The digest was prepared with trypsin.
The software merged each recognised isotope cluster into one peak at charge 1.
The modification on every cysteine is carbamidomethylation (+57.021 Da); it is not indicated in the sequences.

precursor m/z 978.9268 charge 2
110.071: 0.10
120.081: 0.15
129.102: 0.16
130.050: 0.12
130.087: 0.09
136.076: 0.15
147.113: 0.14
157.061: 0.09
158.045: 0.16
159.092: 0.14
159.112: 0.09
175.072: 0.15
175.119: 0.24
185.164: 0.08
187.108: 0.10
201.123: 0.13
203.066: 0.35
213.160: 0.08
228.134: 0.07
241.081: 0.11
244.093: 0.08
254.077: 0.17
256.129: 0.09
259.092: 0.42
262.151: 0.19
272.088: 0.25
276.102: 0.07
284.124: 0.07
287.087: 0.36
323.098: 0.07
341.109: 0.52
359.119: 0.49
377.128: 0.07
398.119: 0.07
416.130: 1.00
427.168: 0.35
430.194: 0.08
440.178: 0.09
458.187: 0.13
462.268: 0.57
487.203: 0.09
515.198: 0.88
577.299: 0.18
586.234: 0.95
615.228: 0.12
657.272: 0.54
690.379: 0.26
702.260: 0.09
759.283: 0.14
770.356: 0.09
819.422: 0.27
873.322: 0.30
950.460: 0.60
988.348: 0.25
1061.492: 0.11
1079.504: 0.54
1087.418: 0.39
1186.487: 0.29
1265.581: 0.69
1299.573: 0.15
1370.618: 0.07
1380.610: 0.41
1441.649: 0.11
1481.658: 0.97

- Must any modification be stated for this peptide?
  No modifications to list.

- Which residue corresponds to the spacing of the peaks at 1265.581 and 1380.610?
  gap=115.029; residue=aspartate (D); residue mass=115.027

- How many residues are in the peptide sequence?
  Residues: 17.

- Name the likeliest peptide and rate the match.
  DSSSVTDWEMELDTVSR (99%)

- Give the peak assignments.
  - 175.119: y(1)
- 262.151: y(2)
- 462.268: y(4)
- 577.299: y(5)
- 690.379: y(6)
- 819.422: y(7)
- 950.460: y(8)
- 1079.504: y(9)
- 1265.581: y(10)
- 1380.610: y(11)
- 1481.658: y(12)
- 203.066: b(2)
- 377.128: b(4)
- 1061.492: y(9)-H2O
- 272.088: b(3)-H2O
- 359.119: b(4)-H2O
- 458.187: b(5)-H2O
- 175.072: a(2)
- 159.112: internal-SV-CO
- 187.108: internal-SV
- 201.123: internal-VT
- 159.092: Imm-W